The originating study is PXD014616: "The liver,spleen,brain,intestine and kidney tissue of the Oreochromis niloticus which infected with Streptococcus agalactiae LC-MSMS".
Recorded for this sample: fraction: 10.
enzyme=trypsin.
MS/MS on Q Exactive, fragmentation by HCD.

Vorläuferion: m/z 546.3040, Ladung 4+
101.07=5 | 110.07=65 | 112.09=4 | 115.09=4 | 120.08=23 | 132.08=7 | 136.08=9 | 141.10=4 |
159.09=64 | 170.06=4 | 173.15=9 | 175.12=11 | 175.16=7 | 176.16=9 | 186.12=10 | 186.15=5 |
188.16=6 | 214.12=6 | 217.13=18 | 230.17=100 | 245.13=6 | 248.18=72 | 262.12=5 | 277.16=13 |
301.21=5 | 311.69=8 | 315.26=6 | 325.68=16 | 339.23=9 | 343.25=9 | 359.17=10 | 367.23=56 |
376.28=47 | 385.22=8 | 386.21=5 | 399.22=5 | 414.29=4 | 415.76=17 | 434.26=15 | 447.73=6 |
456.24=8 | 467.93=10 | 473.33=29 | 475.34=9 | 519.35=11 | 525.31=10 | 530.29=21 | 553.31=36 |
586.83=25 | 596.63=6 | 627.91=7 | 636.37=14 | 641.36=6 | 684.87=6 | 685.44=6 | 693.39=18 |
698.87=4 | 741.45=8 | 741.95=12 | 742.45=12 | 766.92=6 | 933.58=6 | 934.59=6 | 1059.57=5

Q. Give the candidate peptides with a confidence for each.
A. {"[TMT6plex]-HWPFNVINDNSRPK[TMT6plex]": 0.99}

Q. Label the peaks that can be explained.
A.
110.07 imm. H
112.09 imm. R-NH3
120.08 imm. F
159.09 imm. W
186.12 int(NV-CO)
214.12 int(NV)
217.13 int(PF-CO)
230.17 cleaved tag
245.13 int(PF)
262.12 int(FN)
277.16 b2(2+)
325.68 b3(2+)
339.23 a1
359.17 int(PFN)
367.23 b1
376.28 y1
399.22 b4(2+)
415.76 y5(2+)
447.73 b5-NH3(2+)
456.24 b5(2+)
473.33 y2
525.31 a2
530.29 y7(2+)
553.31 b2
586.83 y8(2+)
636.37 y9(2+)
684.87 y10-NH3(2+)
693.39 y10(2+)
766.92 y11(2+)
1059.57 y7

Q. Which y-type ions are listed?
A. y1, y2, y5, y7, y8, y9, y10 and y11.

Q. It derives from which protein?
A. Heat shock protein 8 (HSPA8, A0A669ET77), residues 89 to 102; the same sequence is also encoded elsewhere (other genes: 1).

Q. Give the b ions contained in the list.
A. b1, b2, b3, b4 and b5.

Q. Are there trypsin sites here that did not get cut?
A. Zero missed sites.